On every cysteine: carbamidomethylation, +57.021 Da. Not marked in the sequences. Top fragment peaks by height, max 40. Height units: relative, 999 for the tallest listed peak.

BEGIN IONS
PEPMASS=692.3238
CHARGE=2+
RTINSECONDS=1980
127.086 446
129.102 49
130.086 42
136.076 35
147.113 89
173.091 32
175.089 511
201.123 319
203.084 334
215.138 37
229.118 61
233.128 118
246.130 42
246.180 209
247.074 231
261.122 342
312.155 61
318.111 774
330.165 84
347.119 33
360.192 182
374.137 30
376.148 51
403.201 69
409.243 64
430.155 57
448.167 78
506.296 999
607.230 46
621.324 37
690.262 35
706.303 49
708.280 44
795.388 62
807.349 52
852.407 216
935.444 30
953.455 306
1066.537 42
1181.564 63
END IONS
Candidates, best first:
1) AMDITGSSDPYVK, probability 0.99
Formula: C59H94N14O22S | Calculated mass: 1382.6388 Da | Mass error: -4.1 ppm | Matched intensity: 85% | Cleavages seen: 10 of 12
Annotation:
129.102: y1-H2O
130.086: y1-NH3
136.076: Y immonium
147.113: y1
175.089: a2
201.123: internal DI-CO
203.084: b2
215.138: internal IT
229.118: internal DI
233.128: internal PY-CO
246.180: y2
247.074: internal MD
261.122: internal PY
312.155: internal DIT-H2O
318.111: b3
330.165: internal DIT
347.119: internal GSSD
360.192: internal PYV
376.148: internal DPY
409.243: y3
506.296: y4
621.324: y5
795.388: y7
852.407: y8
935.444: y9-H2O
953.455: y9
1066.537: y10
1181.564: y11

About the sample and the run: Experimental condition: run type: standard. Ion dissociation was performed by HCD. Source: synthetic peptides.